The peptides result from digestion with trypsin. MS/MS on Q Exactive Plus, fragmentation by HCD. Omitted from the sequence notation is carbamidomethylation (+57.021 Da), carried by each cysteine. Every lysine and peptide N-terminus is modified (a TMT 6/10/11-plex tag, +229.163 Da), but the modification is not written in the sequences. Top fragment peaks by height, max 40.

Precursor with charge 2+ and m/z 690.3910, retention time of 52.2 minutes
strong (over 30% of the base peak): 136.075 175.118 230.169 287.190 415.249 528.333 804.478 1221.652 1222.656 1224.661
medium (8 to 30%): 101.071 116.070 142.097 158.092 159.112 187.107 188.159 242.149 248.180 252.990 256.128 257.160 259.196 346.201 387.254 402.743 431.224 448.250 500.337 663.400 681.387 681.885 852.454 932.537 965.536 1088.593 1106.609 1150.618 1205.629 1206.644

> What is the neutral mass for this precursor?
1378.767 Da, calculated as (m/z − 1.00728) × 2.

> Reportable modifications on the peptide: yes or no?
No, nothing to report.

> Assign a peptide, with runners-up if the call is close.
GQLYLQSSVR
Conf.: almost certain, 99%
Alternatives: -

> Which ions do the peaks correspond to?
101.07: immonium Q, 136.08: immonium Y, 158.09: y(1)-NH3, 159.11: int. SV-CO, 175.12: y(1), 187.11: int. SV, 230.17: intact tag, 242.15: int. QL, 257.16: y(2)-NH3, 259.20: a(1), 287.19: b(1), 387.25: a(2), 415.25: b(2), 431.22: y(4)-NH3, 448.25: y(4), 500.34: a(3), 528.33: b(3), 681.39: parent-H2O++, 681.89: parent-NH3++, 804.48: b(5), 852.45: y(7), 932.54: b(6), 965.54: y(8), 1088.59: b(8)-H2O, 1106.61: b(8)

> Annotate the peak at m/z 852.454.
At m/z 852.454 the ion is y(7), which denotes the last 7 residues (YLQSSVR), charge 1+.

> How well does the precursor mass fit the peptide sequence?
The deviation from the calculated m/z of 690.3959 is -7.0 ppm.